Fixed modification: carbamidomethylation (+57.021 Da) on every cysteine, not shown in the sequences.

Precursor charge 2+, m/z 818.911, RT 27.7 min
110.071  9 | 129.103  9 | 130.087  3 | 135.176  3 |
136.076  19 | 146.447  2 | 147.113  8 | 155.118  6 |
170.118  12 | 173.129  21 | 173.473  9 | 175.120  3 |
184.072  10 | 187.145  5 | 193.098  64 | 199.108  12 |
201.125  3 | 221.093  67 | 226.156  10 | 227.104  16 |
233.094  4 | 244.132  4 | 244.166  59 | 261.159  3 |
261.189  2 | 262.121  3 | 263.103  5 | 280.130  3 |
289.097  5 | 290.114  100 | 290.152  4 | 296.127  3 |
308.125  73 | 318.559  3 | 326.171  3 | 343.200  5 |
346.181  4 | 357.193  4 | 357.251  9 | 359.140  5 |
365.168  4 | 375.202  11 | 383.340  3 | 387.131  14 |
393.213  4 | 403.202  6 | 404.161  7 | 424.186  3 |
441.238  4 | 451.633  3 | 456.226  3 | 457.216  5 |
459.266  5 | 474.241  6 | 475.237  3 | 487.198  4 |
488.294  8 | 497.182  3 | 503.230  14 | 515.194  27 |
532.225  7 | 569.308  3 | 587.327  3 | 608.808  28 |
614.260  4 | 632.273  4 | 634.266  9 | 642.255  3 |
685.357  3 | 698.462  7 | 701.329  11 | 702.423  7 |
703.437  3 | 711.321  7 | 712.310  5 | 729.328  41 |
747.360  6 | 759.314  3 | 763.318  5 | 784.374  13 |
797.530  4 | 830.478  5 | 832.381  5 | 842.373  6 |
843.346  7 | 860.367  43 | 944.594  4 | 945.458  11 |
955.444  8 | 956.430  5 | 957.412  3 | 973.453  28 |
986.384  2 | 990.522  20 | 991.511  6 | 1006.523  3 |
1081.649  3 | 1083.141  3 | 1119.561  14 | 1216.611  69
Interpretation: GYSIPECQK(hib)MLPK
Probability correct: 0.90
Molecular formula: C72H117N17O22S2
Theoretical neutral mass: 1635.8001 Da
Share of listed intensity explained: 71%
Backbone bonds with an ion: 11 of 12
Source protein: Citrate synthase, mitochondrial (Cs, Q9CZU6)
Ions assigned: y1 = 147.113, y2 = 244.166, y3 = 357.251, y4 = 488.294, y5 = 702.423, y6 = 830.478, y7 = 990.522, y8 = 1119.561, y9 = 1216.611, y9^2 = 608.808, b2 = 221.093, b3 = 308.125, y1-H2O = 129.103, y1-NH3 = 130.087, y2-H2O = 226.156, b3-H2O = 290.114, b4-H2O = 403.202, b10-NH3^2 = 632.273, a2 = 193.098, a3 = 280.130, internal SI-CO = 173.129, internal PE-CO = 199.108, internal SI = 201.125, internal PE = 227.104, internal CQ = 289.097, internal QK(hib) = 343.200, internal K(hib)M = 346.181, internal PEC = 387.131, internal K(hib)ML = 459.266, internal QK(hib)M = 474.241, internal CQK(hib) = 503.230, internal PECQ = 515.194, internal QK(hib)ML = 587.327, internal CQK(hib)M = 634.266, internal PECQK(hib) = 729.328, internal PECQK(hib)M = 860.367, imm(Y) = 136.076

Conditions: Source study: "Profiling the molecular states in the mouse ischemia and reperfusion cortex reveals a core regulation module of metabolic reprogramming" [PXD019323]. The sample was obtained from Mus musculus. Brain tissue lysed in 8 M urea, reduced, alkylated, trypsin digested; lactylpeptides enriched with pan anti-lactyllysine antibody beads; nanoLC (EASY-nLC 1000, 15 cm C18) on Q Exactive Plus, DDA top 12. Enzyme: trypsin. Acquired on Q Exactive Plus with HCD.